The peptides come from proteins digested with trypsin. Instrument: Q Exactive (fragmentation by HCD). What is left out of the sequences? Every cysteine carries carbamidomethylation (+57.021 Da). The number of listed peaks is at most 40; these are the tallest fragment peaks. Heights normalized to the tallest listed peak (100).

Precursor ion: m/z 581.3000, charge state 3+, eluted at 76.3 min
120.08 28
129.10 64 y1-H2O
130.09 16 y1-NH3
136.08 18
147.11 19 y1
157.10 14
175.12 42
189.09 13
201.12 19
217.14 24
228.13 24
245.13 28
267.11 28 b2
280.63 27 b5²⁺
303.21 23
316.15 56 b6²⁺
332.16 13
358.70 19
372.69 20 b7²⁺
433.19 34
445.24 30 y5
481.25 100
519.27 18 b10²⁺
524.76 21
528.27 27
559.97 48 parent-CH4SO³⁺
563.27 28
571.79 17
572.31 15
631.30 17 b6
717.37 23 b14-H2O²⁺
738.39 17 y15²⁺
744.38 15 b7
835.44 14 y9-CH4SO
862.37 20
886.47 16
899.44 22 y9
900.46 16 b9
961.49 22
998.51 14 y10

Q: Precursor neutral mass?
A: 1740.878 Da, calculated as (m/z − 1.00728) × 3.

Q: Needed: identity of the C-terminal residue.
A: Lysine (K).

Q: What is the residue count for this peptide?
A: 17 residues.

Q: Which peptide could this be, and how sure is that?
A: HEVGHAIVGHLM[Oxidation]PGGSK
Chance of being right: 95%
Lower-ranked matches: none

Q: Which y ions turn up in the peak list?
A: y1, y5, y9, y10 and y15.

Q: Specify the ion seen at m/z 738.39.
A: At m/z 738.39 the ion is y15²⁺, which denotes the last 15 residues (VGHAIVGHLMPGGSK), charge 2+.

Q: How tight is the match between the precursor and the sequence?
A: Referenced to the computed m/z of 581.2983, the error is +3.0 ppm.